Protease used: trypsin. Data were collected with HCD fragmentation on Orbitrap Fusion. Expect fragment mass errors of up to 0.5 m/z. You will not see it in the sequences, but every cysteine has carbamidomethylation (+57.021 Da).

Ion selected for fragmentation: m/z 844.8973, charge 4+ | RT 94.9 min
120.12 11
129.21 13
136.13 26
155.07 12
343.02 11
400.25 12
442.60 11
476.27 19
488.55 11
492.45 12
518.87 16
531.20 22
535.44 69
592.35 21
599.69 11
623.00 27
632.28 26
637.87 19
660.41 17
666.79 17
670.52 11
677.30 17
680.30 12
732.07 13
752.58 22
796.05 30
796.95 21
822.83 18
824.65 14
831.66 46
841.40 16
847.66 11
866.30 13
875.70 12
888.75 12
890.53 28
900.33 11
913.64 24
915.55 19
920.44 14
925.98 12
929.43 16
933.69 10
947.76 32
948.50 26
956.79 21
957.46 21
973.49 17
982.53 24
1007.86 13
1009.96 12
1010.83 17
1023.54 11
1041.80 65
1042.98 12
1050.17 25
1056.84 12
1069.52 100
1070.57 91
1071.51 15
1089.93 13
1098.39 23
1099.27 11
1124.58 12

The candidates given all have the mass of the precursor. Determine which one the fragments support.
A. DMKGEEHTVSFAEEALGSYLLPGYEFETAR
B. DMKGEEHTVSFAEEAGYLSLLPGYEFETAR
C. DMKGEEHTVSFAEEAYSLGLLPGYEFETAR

Best fit: C
The matched b and y ions number 18 for A, 17 for B and 20 for C.

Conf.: 99%
Peak annotations:
y4 476.27
y6 +EF 752.58
y7 +Y 915.55
y9 +PG 1069.52
y9^2 535.44
b12^2 666.79
b14^2 +EE 796.05
b15^2 +A 831.66
b17^2 +YS 956.79
b19^2 +LG 1041.80
b20^2 +L 1098.39
b17-H2O^2 947.76
imm(F) 120.12
imm(Y) 136.13